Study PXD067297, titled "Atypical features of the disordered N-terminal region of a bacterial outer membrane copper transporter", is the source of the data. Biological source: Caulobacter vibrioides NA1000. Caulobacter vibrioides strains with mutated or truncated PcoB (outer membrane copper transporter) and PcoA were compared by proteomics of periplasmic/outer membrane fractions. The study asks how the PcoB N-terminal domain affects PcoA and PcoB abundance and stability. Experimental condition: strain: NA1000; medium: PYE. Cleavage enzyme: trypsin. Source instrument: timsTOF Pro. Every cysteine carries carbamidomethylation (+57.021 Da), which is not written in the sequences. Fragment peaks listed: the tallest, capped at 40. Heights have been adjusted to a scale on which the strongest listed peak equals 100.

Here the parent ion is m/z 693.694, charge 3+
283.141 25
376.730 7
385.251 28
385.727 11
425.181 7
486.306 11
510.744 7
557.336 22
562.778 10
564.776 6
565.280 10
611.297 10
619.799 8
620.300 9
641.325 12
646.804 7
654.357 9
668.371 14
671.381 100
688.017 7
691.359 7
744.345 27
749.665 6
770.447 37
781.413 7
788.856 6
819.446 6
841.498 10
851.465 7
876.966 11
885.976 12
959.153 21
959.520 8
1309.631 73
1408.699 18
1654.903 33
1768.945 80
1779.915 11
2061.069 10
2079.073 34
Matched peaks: 671.381: y6, 1768.945: y16, 1309.631: b11, 770.447: y7, 2079.073: p, 1654.903: y15, 385.251: y3, 744.345: b5, 283.141: a2, 557.336: y5, 1408.699: b12, 668.371: y13++, 486.306: y4, 385.727: y7++, 562.778: b9++, 620.300: b10++ iso1, 654.357: y6-NH3, 619.799: b10++, 510.744: b8-NH3++, 646.804: b11-NH3++, 425.181: b3, 688.017: p-NH3+++, 819.446: y15-NH3++
Candidates:
* YFNYRPPVSNAVNATPIR - 99%
Theoretical neutral mass: 2078.0698 Da; Explained intensity: 79%; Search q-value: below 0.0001; Protein's organism: Caulobacter vibrioides; Termini: one end was not made by the enzyme